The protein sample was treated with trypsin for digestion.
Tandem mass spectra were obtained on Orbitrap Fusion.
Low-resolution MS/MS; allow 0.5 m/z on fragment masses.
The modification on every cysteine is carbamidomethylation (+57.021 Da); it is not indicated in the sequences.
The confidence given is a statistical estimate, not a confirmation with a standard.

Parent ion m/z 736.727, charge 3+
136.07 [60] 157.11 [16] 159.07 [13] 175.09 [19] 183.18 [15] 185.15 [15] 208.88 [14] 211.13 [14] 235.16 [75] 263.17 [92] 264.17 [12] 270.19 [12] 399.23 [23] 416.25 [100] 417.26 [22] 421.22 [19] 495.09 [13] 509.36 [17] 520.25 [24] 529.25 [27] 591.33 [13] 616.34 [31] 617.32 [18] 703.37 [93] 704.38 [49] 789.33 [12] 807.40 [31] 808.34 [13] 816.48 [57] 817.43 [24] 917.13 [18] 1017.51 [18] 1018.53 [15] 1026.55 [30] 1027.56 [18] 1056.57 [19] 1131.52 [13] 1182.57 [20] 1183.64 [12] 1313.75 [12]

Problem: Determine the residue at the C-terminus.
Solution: Arginine, R.

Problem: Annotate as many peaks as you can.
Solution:
m/z 175.09: y1 +R
m/z 416.25: y4 +PSG
m/z 208.88: y4(2+)
m/z 529.25: y5 +L
m/z 616.34: y6 +S
m/z 703.37: y7 +S
m/z 816.48: y8 +L
m/z 1026.55: y10 +PL
m/z 1313.75: y13 +ATD
m/z 917.13: y18(2+)
m/z 263.17: b2 +VY
m/z 1182.57: b11
m/z 1017.51: b20(2+)
m/z 157.11: y1-H2O
m/z 235.16: a2
m/z 136.07: imm. Y
m/z 417.26: y4 iso1
m/z 704.38: y7 iso1
m/z 817.43: y8 iso1
m/z 1027.56: y10 iso1
m/z 1183.64: b11 iso1

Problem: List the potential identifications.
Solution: {"VYLPGEHVATDPLLSSLPSGR": 0.99}